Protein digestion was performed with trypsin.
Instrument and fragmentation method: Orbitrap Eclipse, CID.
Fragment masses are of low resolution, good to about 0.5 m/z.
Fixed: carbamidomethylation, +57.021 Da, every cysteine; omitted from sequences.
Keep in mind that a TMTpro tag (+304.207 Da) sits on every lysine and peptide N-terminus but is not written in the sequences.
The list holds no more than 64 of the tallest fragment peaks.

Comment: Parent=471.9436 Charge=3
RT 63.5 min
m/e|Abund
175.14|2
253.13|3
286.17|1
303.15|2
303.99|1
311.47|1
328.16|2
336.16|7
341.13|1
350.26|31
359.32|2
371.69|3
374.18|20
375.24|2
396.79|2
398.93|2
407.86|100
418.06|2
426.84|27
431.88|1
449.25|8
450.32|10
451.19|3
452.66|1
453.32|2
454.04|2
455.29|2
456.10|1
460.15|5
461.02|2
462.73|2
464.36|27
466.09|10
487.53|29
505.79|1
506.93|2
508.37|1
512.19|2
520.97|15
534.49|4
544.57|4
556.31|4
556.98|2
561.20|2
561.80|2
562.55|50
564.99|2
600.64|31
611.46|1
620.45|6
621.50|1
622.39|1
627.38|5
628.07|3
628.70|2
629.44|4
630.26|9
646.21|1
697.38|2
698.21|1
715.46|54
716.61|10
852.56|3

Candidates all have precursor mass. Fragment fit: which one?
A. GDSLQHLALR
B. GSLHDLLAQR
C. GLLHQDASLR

Answer: B

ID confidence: 99%
Peak identities:
b5^2+ 407.86
y6 715.46
b3 562.55
b4^2+ 350.26
y5 600.64
y4 487.53
y7^2+ 426.84
b6^2+ 464.36
y3 374.18
b7^2+ 520.97
p-H2O^3+ 466.09
y6 isotope 716.61
b2 449.25
b9^2+ 620.45
a3 534.49
y7 852.56
y2 303.15
y1 175.14
y3 isotope 375.24